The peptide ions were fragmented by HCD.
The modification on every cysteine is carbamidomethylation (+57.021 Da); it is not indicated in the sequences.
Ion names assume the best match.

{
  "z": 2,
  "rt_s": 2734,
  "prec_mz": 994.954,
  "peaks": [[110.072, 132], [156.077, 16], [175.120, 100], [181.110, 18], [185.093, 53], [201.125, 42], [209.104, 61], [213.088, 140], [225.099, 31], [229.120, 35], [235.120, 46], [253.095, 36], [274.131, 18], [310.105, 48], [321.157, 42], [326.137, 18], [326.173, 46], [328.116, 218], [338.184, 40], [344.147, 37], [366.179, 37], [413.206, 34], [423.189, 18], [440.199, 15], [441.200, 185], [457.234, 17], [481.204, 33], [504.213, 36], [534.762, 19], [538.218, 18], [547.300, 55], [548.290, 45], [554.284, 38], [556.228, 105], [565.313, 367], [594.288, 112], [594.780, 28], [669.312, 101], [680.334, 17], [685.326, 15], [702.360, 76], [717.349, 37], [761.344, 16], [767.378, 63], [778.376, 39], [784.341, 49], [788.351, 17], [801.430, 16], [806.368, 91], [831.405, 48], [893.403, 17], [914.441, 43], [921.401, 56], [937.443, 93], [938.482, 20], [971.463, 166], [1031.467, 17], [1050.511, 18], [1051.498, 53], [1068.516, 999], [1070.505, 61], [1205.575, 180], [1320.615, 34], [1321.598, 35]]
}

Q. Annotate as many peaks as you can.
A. 175.120 y1+ +R | 338.184 y2+ +Y | 565.313 y4+ +QV | 680.334 y5+ +D | 767.378 y6+ +S | 914.441 y7+ +F | 971.463 y8+ +G | 1068.516 y9+ +P | 534.762 y9++ | 1205.575 y10+ +H | 1320.615 y11+ +D | 717.349 y12++ +L | 831.405 y14++ +LD | 937.443 y16++ +PD | 213.088 b2+ +DP | 328.116 b3+ +D | 441.200 b4+ +L | 556.228 b5+ +D | 669.312 b6+ +L | 784.341 b7+ +D | 921.401 b8+ +H | 321.157 y2-NH3+ | 547.300 y4-H2O+ | 548.290 y4-NH3+ | 1050.511 y9-H2O+ | 1051.498 y9-NH3+ | 594.288 y10-H2O++ | 594.780 y10-NH3++ | 310.105 b3-H2O+ | 423.189 b4-H2O+ | 538.218 b5-H2O+ | 185.093 a2+ | 413.206 a4+ | 893.403 a8+ | 201.125 int. DL-CO | 225.099 int. DH-CO | 229.120 int. DL | 235.120 int. HP | 253.095 int. DH | 326.173 int. PDL | 344.147 int. DLD | 366.179 int. LDH | 457.234 int. DLDL | 481.204 int. DLDH | 504.213 int. PGFSD | 554.284 int. PDLDL | 110.072 imm. H

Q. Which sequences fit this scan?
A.
- DPDLDLDHPGFSDQVYR: 99%

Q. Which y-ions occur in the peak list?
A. y1, y2, y4, y5, y6, y7, y8, y9, y10, y11, y12, y14 and y16.

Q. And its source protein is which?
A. Tyrosine 3-monooxygenase (TH, P07101), residues 215 to 231.